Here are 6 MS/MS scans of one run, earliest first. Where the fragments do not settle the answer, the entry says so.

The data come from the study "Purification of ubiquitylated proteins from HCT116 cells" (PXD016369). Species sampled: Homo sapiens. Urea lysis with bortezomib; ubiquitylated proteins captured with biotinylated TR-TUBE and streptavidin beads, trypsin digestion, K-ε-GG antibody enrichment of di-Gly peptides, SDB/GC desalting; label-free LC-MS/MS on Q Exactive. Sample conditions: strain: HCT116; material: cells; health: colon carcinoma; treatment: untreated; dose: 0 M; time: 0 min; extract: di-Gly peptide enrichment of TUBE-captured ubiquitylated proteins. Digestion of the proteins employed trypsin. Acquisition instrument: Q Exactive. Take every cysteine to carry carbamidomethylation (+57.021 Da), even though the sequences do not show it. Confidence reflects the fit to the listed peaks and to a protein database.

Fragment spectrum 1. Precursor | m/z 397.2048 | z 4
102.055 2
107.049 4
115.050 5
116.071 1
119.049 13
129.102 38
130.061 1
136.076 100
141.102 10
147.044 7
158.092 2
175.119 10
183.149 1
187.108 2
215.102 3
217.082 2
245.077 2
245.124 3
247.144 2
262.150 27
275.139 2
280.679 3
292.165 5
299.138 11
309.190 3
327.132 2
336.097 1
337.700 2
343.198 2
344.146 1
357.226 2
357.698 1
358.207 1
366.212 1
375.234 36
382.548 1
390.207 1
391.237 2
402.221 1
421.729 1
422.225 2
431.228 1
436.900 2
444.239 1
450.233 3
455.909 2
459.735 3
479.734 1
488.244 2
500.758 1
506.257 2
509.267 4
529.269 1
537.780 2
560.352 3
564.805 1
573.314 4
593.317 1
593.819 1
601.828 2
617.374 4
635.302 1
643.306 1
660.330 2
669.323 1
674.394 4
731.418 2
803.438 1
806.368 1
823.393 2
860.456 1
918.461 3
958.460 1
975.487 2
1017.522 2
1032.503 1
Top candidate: YYK[+114.0429]VDENGKISR
Estimated confidence: 99%
Molecular formula: C69H108N20O23; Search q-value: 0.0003; Protein's organism: Homo sapiens; Stretches of unproven order: G8-K9
Peak labels:
136.08 → imm. Y
375.23 → y3
262.15 → y2
299.14 → a2
175.12 → y1
674.39 → y6
509.27 → y9²⁺
280.68 → y5²⁺
560.35 → y5
245.12 → y2-NH3
918.46 → y8
459.74 → y8²⁺
215.10 → int. VD
102.06 → imm. E
1017.52 → y9
217.08 → int. DE-CO
357.23 → y3-H2O
158.09 → y1-NH3
187.11 → int. VD-CO
245.08 → int. DE
327.13 → b2
337.70 → y6²⁺
529.27 → prec³⁺
803.44 → y7
358.21 → y3-NH3
500.76 → y9-NH3²⁺
344.15 → int. VDE
402.22 → y7²⁺

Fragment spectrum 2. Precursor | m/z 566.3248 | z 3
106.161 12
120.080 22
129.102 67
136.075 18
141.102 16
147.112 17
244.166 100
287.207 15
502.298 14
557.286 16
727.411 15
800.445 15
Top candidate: KIDQK[+114.0429]AVDSQILPK
Estimated confidence: 75%
Not ruled out: K[+114.0429]IDQKAVDSQILPK (confidence 10%)
The site of the modification is ambiguous.
Protein's organism: Homo sapiens
Peak labels under the best match:
244.17 → y2
129.10 → y1-H2O
147.11 → y1
727.41 → b5
800.45 → y7

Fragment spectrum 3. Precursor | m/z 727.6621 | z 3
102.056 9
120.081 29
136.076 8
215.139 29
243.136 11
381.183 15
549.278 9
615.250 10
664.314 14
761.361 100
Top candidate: LENSTQAEEGFDVPDCK[+114.0429]K
Estimated confidence: 55%
Not ruled out: LENSTQAEEGFDVPDCKK[+114.0429] (confidence 5%)
The site of the modification is ambiguous.
Peak labels under the best match:
761.36 → y5
215.14 → a2
120.08 → imm. F
381.18 → y5²⁺
664.31 → y4
243.14 → b2
549.28 → y3
102.06 → imm. E

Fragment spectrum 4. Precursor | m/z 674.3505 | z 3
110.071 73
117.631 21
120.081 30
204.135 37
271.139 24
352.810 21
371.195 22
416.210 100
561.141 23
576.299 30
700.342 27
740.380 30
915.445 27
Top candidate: VK[+114.0429]GHFGPINSVAFHPDGK
Estimated confidence: 90%
Molecular formula: C92H137N27O25; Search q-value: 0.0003; Protein's organism: Homo sapiens; Stretches of unproven order: V1-G6, P7-S10, V11-A12, F13-H14, P15-D16, G17-K18
Peak labels:
416.21 → y4
110.07 → imm. H
204.14 → y2
740.38 → b6
120.08 → imm. F
576.30 → b10²⁺
700.34 → y6

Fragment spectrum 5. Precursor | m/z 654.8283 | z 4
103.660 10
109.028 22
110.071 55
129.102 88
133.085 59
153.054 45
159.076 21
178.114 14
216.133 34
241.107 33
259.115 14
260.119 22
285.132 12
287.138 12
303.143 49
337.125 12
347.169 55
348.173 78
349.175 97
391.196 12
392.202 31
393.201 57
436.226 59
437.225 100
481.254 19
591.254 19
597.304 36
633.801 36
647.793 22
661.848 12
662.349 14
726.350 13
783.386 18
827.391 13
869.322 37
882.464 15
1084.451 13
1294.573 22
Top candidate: SKTEDHEEAGPLPTK[+114.0429]VNLAHSEI
Estimated confidence: 90%
Molecular formula: C111H178N32O41; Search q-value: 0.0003; Protein's organism: Homo sapiens; Stretches of unproven order: S1-K2, T3-E7, E8-G10, P13-K15, N17-H20, S21-I23
Peak labels:
348.17 → y3
436.23 → int. NLAH
110.07 → imm. H
597.30 → y16³⁺
216.13 → b2
392.20 → y7²⁺
647.79 → b12²⁺
1294.57 → b12
591.25 → b11²⁺
783.39 → y7
882.46 → y8
662.35 → y11²⁺ M+1
1084.45 → b10
661.85 → y11²⁺

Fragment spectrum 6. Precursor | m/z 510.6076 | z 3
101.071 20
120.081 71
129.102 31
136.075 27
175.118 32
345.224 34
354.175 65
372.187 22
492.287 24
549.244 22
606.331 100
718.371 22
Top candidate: EK[+114.0429]PVDLQNFGLR
Estimated confidence: 90%
Molecular formula: C67H108N20O21; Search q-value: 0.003; Protein's organism: Homo sapiens; Stretches of unproven order: E1-K2, P3-Q7, G10-L11
Peak labels:
606.33 → y5
120.08 → imm. F
354.18 → b2-H2O
345.22 → y3
175.12 → y1
492.29 → y4
372.19 → b2
101.07 → imm. Q